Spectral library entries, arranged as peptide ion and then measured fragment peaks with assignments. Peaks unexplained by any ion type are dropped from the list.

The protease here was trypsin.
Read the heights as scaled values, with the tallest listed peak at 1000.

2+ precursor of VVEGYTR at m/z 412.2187
(136.076,291) [imm(Y)]
(158.092,98) [y1-NH3]
(171.149,959) [a2]
(175.119,397) [y1]
(199.144,211) [b2]
(259.140,129) [y2-NH3]
(276.168,49) [y2]
(496.251,411) [y4]
(607.285,133) [y5-H2O]
(625.293,1000) [y5]
(724.360,242) [y6]
Match probability: 98%

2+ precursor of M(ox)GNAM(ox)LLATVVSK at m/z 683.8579
(129.102,354) [y1-H2O]
(130.086,162) [y1-NH3]
(141.065,150) [b2-CH4SO]
(147.113,373) [y1]
(158.093,104) [internal NA-CO]
(177.069,203) [a2]
(186.087,128) [internal NA]
(201.124,76) [internal TV]
(205.064,827) [b2]
(216.135,154) [y2-H2O]
(234.145,1000) [y2]
(255.109,232) [b3-CH4SO]
(286.177,83) [internal LAT]
(319.107,440) [b3]
(326.146,135) [b4-CH4SO]
(332.164,114) [internal AM(ox)L]
(333.123,75) [internal NAM(ox)]
(333.213,544) [y3]
(385.246,108) [internal LATV]
(390.145,306) [b4]
(432.282,210) [y4]
(473.181,95) [b5-CH4SO]
(533.328,291) [y5]
(537.182,78) [b5]
(586.268,104) [b6-CH4SO]
(604.367,610) [y6]
(650.263,89) [b6]
(651.858,82) [precursor-CH4SO^2+]
(717.453,448) [y7]
(830.530,363) [y8]
(913.578,263) [y9-CH4SO]
(977.570,160) [y9]
(984.603,147) [y10-CH4SO]
(1048.600,165) [y10]
Match probability: 99%

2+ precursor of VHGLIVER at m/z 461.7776
(143.118,84) [internal GL-CO]
(158.092,82) [y1-NH3]
(171.113,40) [internal GL]
(175.119,386) [y1]
(195.088,114) [internal HG]
(201.124,31) [internal VE-CO]
(209.140,164) [a2]
(229.119,41) [internal VE]
(237.135,453) [b2]
(284.197,81) [internal GLI]
(287.135,37) [y2-NH3]
(294.155,80) [b3]
(304.162,25) [y2]
(308.172,38) [internal HGL]
(386.203,57) [y3-NH3]
(403.233,108) [y3]
(412.243,487) [y7^2+]
(421.257,26) [internal HGLI]
(516.314,122) [y4]
(629.398,146) [y5]
(686.420,1000) [y6]
(823.484,32) [y7]
Match probability: 99%